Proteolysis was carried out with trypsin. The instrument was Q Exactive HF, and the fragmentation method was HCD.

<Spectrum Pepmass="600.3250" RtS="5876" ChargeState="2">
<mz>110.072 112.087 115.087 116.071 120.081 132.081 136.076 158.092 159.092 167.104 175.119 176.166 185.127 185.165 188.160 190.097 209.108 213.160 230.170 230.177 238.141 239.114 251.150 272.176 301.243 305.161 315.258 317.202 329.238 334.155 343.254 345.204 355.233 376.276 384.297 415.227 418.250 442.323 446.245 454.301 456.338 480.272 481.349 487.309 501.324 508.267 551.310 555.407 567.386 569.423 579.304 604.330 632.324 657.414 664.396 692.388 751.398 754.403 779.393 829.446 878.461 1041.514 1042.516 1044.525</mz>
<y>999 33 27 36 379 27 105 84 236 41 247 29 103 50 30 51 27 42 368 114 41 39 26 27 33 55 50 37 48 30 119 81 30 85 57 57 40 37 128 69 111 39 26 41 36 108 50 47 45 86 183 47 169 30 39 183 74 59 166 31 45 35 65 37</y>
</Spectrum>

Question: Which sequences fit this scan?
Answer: (tmt)-SEWFVFR (99%)

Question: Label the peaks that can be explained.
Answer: 112.087: Imm-R-NH3; 120.081: Imm-F; 158.092: y_1-NH3; 159.092: Imm-W; 175.119: y_1; 230.170: whole tag; 305.161: y_2-NH3; 317.202: b_1; 418.250: a_2; 446.245: b_2; 604.330: a_3; 632.324: b_3; 751.398: a_4; 754.403: y_5; 779.393: b_4; 878.461: b_5

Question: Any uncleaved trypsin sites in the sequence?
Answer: Zero.

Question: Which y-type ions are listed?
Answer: y1 and y5.